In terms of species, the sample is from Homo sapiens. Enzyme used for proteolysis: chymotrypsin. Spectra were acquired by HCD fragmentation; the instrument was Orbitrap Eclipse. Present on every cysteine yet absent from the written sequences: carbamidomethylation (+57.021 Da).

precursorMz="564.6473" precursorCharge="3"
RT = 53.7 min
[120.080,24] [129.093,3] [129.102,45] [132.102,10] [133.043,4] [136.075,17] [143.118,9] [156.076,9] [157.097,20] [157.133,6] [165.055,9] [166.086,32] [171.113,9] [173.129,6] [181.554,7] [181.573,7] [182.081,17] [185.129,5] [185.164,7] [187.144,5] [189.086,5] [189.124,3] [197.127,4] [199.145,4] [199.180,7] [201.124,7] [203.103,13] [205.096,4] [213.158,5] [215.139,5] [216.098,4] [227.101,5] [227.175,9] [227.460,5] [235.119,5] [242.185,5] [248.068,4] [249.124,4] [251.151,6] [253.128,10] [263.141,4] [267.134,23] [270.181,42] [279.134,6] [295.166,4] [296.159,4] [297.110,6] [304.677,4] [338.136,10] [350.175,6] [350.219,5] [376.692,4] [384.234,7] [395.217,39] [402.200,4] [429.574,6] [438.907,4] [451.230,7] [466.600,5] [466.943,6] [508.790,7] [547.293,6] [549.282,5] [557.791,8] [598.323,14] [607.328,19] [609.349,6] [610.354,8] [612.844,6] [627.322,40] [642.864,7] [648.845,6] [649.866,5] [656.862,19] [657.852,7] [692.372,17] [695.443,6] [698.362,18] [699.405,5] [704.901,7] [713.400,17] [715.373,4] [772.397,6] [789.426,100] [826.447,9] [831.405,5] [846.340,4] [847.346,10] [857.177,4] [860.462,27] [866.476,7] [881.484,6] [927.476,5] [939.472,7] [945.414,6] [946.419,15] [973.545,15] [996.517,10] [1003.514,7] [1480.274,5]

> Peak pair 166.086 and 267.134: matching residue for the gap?
It works out to 101.048, which fits threonine (T) (residue mass 101.048).

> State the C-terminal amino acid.
F = phenylalanine.

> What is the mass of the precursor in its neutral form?
Take the m/z, subtract 1.00728, multiply what remains by 3, and you get 1690.920 Da.

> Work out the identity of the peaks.
166.086 y1 +F, 267.134 y2 +T, 866.476 y7, 627.322 b6, 698.362 b7 +A, 826.447 b8 +K, 557.791 b10 2+ +CK, 607.328 b11 2+ +V, 656.862 b12 2+ +V, 713.400 b13 2+ +I, 249.124 y2-H2O, 549.282 b10-NH3 2+, 598.323 b11-H2O 2+, 704.901 b13-NH3 2+, 384.234 int RIN, 120.080 F immonium, 133.043 C(cam) immonium

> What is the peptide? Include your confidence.
AGRINDAKCKVVITF, probability 99%

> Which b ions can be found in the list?
b6, b7, b8, b10, b11, b12 and b13.

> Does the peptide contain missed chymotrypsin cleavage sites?
Zero missed sites.